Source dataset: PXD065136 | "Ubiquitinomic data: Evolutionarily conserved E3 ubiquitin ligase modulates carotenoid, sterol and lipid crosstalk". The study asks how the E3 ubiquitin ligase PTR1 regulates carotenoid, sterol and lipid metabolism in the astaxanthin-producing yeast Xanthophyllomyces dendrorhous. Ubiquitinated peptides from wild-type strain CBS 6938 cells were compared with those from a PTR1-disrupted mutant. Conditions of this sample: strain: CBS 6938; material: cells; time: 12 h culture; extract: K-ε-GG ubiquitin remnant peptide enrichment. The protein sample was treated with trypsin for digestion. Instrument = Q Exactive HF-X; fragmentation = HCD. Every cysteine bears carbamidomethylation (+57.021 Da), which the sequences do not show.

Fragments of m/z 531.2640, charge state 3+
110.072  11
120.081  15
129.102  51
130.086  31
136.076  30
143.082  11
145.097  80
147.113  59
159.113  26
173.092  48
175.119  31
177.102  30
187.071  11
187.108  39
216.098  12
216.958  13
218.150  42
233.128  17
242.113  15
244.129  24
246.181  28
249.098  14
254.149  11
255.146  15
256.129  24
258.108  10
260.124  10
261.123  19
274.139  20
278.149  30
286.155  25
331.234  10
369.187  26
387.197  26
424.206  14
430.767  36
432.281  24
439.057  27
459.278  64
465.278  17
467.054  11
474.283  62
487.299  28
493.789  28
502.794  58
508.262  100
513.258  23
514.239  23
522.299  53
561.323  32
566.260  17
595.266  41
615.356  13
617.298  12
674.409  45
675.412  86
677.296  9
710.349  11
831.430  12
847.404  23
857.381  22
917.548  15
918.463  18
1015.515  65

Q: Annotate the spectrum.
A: 175.119 y(1), 487.299 y(4), 615.356 y(5), 831.430 y(7), 918.463 y(8), 1015.515 y(9), 508.262 y(9)++, 617.298 y(11)++, 710.349 y(13)++, 173.092 b(2), 260.124 b(3), 242.113 b(3)-H2O, 145.097 a(2), 256.129 internal SVS-H2O, 274.139 internal SVS

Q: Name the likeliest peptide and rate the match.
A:
  TASVSMPSSEQPSKR, 99%

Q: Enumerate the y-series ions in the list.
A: y1, y4, y5, y7, y8, y9, y11 and y13.

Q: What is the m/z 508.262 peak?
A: You are looking at y(9)++ at m/z 508.262, which corresponds to the last 9 residues (PSSEQPSKR), charge 2+.

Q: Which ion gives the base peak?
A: It is y(9)++ at m/z 508.262: the last 9 residues (PSSEQPSKR), charge 2+.

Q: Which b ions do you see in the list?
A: b2 and b3.